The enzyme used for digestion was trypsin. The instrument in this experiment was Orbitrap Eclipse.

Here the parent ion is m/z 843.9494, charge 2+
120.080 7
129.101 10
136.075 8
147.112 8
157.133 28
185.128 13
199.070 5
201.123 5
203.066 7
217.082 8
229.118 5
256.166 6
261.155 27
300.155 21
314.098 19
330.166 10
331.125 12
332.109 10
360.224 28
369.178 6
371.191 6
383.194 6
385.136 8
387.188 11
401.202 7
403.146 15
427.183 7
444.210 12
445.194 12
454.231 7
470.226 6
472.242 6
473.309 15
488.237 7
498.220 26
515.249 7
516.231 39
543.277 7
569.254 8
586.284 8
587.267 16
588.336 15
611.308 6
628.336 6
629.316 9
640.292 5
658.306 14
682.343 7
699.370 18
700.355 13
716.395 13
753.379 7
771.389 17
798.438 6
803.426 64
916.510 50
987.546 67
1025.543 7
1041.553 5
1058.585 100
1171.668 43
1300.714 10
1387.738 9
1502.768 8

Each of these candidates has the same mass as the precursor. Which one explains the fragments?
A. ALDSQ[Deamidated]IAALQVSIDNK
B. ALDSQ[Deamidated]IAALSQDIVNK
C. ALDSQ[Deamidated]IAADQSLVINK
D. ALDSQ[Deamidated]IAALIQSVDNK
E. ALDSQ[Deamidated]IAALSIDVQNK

Option B.

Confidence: 99%
Fragment ions: 147.112: y1, 261.155: y2, 360.224: y3, 473.309: y4, 588.336: y5, 716.395: y6, 803.426: y7, 916.510: y8, 987.546: y9, 1058.585: y10, 1171.668: y11, 1300.714: y12, 1387.738: y13, 1502.768: y14, 185.128: b2, 300.155: b3, 387.188: b4, 516.231: b5, 629.316: b6, 700.355: b7, 771.389: b8, 129.101: y1-H2O, 699.370: y6-NH3, 1041.553: y10-NH3, 369.178: b4-H2O, 498.220: b5-H2O, 611.308: b6-H2O, 682.343: b7-H2O, 753.379: b8-H2O, 157.133: a2, 488.237: a5, 199.070: internal-SQ[Deamidated]-H2O, 201.123: internal-LS, 203.066: internal-DS, 217.082: internal-SQ[Deamidated], 229.118: internal-LD, 256.166: internal-IAA, 314.098: internal-DSQ[Deamidated]-H2O, 330.166: internal-SQ[Deamidated]I, 331.125: internal-SQD, 332.109: internal-DSQ[Deamidated], 401.202: internal-SQ[Deamidated]IA, 444.210: internal-LSQD, 445.194: internal-LDSQ[Deamidated]